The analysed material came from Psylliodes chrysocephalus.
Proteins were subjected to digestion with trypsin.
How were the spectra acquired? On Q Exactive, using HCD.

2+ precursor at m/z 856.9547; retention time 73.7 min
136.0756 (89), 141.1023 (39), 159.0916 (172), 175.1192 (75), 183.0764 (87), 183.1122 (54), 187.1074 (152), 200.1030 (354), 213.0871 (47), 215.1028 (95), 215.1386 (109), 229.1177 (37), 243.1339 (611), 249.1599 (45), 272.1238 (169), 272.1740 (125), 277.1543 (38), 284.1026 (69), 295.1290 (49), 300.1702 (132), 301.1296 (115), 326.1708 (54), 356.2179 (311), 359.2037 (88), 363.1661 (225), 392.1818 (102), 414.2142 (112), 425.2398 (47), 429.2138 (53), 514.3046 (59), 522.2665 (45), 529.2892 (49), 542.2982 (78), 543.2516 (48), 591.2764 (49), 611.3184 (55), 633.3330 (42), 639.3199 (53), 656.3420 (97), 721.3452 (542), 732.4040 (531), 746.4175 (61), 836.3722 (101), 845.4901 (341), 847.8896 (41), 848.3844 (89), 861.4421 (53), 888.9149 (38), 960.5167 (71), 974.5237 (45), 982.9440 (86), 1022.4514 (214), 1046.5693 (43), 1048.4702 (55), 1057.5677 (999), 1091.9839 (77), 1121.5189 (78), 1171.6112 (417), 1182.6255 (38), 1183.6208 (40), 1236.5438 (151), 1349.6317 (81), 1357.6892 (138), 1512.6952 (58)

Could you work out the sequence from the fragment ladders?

With a charge of 2+, the precursor at m/z 856.9547 amounts to 1711.895 Da as a neutral molecule.

Start at 19.018 (water plus a proton) and follow the y series from the C-terminus:
y1 175.1192: +156.1014 = R
y2 272.1740: +97.0548 = P
y3 359.2037: +87.0297 = S
y4 522.2665: +163.0628 = Y
y6 732.4040: +210.1375 = possibly L/I + P (order not shown)
y7 845.4901: +113.0861 = L/I
y8 960.5167: +115.0266 = D
y9 1057.5677: +97.0510 = P
y10 1171.6112: +114.0435 = N
y11 1357.6892: +186.0780 = W
Difference between MH+ and the last y ion: 355.21 = unidentified residues

b series, N-terminal end first, starting from the mass of a proton (1.007):
b2 243.1339: +242.1266 = possibly E + L/I, or K + N (order not shown)
b3 356.2179: +113.0840 = L/I
b4 542.2982: +186.0803 = W
b5 656.3420: +114.0438 = N

Together the steps give (242.1266 Da)LWNPDL(210.1375 Da)YSPR, with each open stretch written as its mass. L = Leu or Ile.

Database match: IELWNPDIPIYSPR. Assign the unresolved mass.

242.1266: IE, 242.127 by calculation
210.1375: PI, 210.137 by calculation
Its calculated mass is 1711.893 Da, and the precursor gives 1711.895.

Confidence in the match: 99%
Fragment annotation:
imm. Y 136.0756
imm. W 159.0916
y1 175.1192
internal PD 213.0871
a2 215.1386
internal DI 229.1177
b2 243.1339
internal IY-CO 249.1599
y2 272.1740
internal IY 277.1543
internal LW 300.1702
internal WN 301.1296
internal PDI 326.1708
b3 356.2179
y3 359.2037
internal LWN 414.2142
internal ELW 429.2138
a4 514.3046
y4 522.2665
y9^2 529.2892
b4 542.2982
b5-NH3 639.3199
b5 656.3420
y6 732.4040
y7 845.4901
y8 960.5167
y9 1057.5677
y10 1171.6112
y11 1357.6892